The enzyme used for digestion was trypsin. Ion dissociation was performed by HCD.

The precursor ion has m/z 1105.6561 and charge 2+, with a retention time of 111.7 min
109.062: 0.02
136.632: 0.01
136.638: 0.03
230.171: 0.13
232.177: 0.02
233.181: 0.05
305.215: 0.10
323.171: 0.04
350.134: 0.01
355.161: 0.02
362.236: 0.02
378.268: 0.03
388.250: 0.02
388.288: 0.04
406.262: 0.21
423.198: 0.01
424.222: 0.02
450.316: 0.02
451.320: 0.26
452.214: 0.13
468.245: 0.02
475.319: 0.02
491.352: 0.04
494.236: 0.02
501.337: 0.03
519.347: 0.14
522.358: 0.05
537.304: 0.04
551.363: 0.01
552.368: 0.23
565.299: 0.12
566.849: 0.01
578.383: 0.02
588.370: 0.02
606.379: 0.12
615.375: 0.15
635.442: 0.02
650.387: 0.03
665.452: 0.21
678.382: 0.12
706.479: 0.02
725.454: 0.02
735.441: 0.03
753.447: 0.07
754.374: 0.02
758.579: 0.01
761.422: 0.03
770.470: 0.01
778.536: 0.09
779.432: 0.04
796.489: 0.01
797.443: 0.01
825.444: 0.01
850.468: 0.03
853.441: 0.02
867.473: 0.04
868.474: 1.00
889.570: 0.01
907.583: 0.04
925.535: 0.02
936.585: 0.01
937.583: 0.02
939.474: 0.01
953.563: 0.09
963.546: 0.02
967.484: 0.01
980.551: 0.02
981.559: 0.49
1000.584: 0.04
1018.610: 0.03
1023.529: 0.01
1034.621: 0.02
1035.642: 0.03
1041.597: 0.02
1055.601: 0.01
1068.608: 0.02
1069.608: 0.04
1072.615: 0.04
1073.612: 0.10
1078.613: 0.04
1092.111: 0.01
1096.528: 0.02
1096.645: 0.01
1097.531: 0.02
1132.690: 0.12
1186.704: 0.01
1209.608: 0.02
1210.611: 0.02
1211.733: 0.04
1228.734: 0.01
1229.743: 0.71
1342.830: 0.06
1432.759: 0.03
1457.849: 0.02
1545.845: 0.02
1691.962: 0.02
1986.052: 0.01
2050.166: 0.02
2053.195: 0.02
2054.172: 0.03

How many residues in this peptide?
Number of residues: 14.

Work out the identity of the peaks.
whole tag = 305.215; int PPQ = 323.171; int SFD = 350.134; int PQE = 355.161; a1+ = 378.268; b1+ = 406.262; y1+ = 451.320; int PPQE = 452.214; int PQEI = 468.245; a2+ = 491.352; b2-H2O+ = 501.337; b2+ = 519.347; y2+ = 552.368; int PPQEI = 565.299; y7++ = 566.849; a3+ = 578.383; b3-H2O+ = 588.370; b3+ = 606.379; y8++ = 615.375; y3+ = 665.452; int PPQEIL = 678.382; a4+ = 725.454; b4-H2O+ = 735.441; b4+ = 753.447; y4+ = 778.536; b5-H2O+ = 850.468; b5+ = 868.474; y5-H2O+ = 889.570; y5+ = 907.583; a6+ = 953.563; b6-H2O+ = 963.546; b6+ = 981.559; y6-NH3+ = 1018.610; y6+ = 1035.642; b7+ = 1078.613; prec-H2O++ = 1096.645; y7+ = 1132.690; y8-H2O+ = 1211.733; y8+ = 1229.743; y9+ = 1342.830; b10+ = 1432.759; y10+ = 1457.849; b11+ = 1545.845; y12+ = 1691.962

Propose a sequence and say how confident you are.
- [+304.2071]-TISFDIPPQEILTK[+304.2071] (99%)

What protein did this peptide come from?
Stomatin (STOM, P27105, Homo sapiens), residues 98 to 111.

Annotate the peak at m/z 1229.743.
m/z 1229.743 is labelled y8+, which refers to the last 8 residues (PPQEILTK), charge 1+.

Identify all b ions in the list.
b1, b2, b3, b4, b5, b6, b7, b10 and b11.

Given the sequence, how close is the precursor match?
The theoretical value, m/z 1105.6500, yields a relative error of +5.5 ppm.